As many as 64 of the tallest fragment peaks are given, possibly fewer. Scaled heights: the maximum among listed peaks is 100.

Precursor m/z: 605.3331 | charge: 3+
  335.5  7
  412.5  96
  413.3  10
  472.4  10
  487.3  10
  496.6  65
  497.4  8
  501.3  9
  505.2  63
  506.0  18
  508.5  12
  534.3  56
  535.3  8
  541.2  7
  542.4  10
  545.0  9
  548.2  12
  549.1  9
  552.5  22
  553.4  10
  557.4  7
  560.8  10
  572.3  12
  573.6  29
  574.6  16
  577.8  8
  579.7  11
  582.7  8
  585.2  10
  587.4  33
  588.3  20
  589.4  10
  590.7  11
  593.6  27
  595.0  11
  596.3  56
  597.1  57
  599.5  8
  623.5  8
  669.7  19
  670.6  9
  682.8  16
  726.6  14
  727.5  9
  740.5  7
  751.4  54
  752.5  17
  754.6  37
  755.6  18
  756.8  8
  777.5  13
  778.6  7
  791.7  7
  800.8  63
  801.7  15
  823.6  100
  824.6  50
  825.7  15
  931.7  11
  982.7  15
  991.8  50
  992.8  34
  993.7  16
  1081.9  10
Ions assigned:
823.6 y9
412.5 y9++
496.6 b9++
800.8 y16++
534.3 y16+++
991.8 b9
824.6 y9 13C
992.8 b9 13C
573.6 b11++
669.7 y7
682.8 y14++
726.6 y8
572.3 y6
579.7 b5
670.6 y7 13C
545.0 b10++
501.3 y5 or y15+++
599.5 p-H2O+++
335.5 y7++
791.7 b7
Sequence: TIVHKDPAEPGPASLGPK 99%
Modifications: none
Elemental formula: C81H132N22O25
Precursor mass error: +2.2 ppm
Matched intensity: 47%
Stretches of unproven order: T1-I2, V3-H4, D6-P7, A8-E9, A13-K18

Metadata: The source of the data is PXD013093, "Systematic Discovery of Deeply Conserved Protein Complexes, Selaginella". Sample source (organism): Selaginella moellendorffii. Recorded for this sample: run type: fraction series; material: green tissue; extract: native protein extract, size exclusion chromatography; fraction: SEC fraction 23. Cleavage enzyme: trypsin. Analysis was carried out on Orbitrap Fusion Lumos. Low-resolution MS/MS; allow 0.5 m/z on fragment masses.